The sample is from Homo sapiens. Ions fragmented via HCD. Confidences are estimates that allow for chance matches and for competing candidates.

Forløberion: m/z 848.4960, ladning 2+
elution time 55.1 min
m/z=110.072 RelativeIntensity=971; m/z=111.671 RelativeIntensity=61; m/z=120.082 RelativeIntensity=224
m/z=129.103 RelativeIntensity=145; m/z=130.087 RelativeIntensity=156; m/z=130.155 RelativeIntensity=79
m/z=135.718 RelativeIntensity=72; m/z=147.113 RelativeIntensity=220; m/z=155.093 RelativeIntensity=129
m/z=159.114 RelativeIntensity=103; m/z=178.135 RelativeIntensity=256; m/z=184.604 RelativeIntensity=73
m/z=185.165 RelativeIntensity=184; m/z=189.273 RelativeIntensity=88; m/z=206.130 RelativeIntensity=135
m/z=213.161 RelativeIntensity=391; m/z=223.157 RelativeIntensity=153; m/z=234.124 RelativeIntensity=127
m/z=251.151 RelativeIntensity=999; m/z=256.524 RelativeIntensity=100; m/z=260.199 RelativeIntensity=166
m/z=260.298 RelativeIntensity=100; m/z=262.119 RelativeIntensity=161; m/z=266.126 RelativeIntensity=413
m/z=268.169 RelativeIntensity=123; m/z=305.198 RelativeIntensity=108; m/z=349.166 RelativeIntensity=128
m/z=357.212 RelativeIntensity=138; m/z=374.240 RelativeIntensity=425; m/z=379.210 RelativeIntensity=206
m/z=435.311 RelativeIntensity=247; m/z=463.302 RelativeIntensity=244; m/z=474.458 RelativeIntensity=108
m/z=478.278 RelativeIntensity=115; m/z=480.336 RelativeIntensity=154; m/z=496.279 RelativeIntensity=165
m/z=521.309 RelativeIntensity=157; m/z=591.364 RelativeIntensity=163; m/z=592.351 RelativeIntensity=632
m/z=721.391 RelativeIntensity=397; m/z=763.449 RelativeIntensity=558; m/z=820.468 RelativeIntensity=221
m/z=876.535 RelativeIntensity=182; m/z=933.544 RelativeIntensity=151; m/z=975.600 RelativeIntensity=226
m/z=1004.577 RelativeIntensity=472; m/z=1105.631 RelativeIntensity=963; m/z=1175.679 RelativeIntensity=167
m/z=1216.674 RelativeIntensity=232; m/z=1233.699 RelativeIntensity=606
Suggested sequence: LVLHQTALVEAFNLK
Probability: 99%
Could also be: none found
PTMs: none
Explained intensity: 85%
Neutral mass: 1694.977 Da
Residues the ladder does not order: L1-V2, L3-H4
Assigned peaks:
m/z=110.072 RelativeIntensity=971 label=imm(H); m/z=111.671 RelativeIntensity=61 label=unassigned; m/z=120.082 RelativeIntensity=224 label=imm(F)
m/z=129.103 RelativeIntensity=145 label=y1-H2O; m/z=130.087 RelativeIntensity=156 label=y1-NH3; m/z=130.155 RelativeIntensity=79 label=unassigned
m/z=135.718 RelativeIntensity=72 label=unassigned; m/z=147.113 RelativeIntensity=220 label=y1; m/z=155.093 RelativeIntensity=129 label=unassigned
m/z=159.114 RelativeIntensity=103 label=unassigned; m/z=178.135 RelativeIntensity=256 label=unassigned; m/z=184.604 RelativeIntensity=73 label=unassigned
m/z=185.165 RelativeIntensity=184 label=a2; m/z=189.273 RelativeIntensity=88 label=unassigned; m/z=206.130 RelativeIntensity=135 label=unassigned
m/z=213.161 RelativeIntensity=391 label=b2; m/z=223.157 RelativeIntensity=153 label=LH-CO internal; m/z=234.124 RelativeIntensity=127 label=FN-CO internal
m/z=251.151 RelativeIntensity=999 label=LH internal; m/z=256.524 RelativeIntensity=100 label=unassigned; m/z=260.199 RelativeIntensity=166 label=y2
m/z=260.298 RelativeIntensity=100 label=unassigned; m/z=262.119 RelativeIntensity=161 label=FN internal; m/z=266.126 RelativeIntensity=413 label=HQ internal
m/z=268.169 RelativeIntensity=123 label=unassigned; m/z=305.198 RelativeIntensity=108 label=unassigned; m/z=349.166 RelativeIntensity=128 label=unassigned
m/z=357.212 RelativeIntensity=138 label=y3-NH3; m/z=374.240 RelativeIntensity=425 label=y3; m/z=379.210 RelativeIntensity=206 label=LHQ internal
m/z=435.311 RelativeIntensity=247 label=a4; m/z=463.302 RelativeIntensity=244 label=b4; m/z=474.458 RelativeIntensity=108 label=unassigned
m/z=478.278 RelativeIntensity=115 label=VLHQ internal; m/z=480.336 RelativeIntensity=154 label=unassigned; m/z=496.279 RelativeIntensity=165 label=unassigned
m/z=521.309 RelativeIntensity=157 label=y4; m/z=591.364 RelativeIntensity=163 label=b5; m/z=592.351 RelativeIntensity=632 label=y5
m/z=721.391 RelativeIntensity=397 label=y6; m/z=763.449 RelativeIntensity=558 label=b7; m/z=820.468 RelativeIntensity=221 label=y7
m/z=876.535 RelativeIntensity=182 label=b8; m/z=933.544 RelativeIntensity=151 label=y8; m/z=975.600 RelativeIntensity=226 label=b9
m/z=1004.577 RelativeIntensity=472 label=y9; m/z=1105.631 RelativeIntensity=963 label=y10; m/z=1175.679 RelativeIntensity=167 label=b11
m/z=1216.674 RelativeIntensity=232 label=y11-NH3; m/z=1233.699 RelativeIntensity=606 label=y11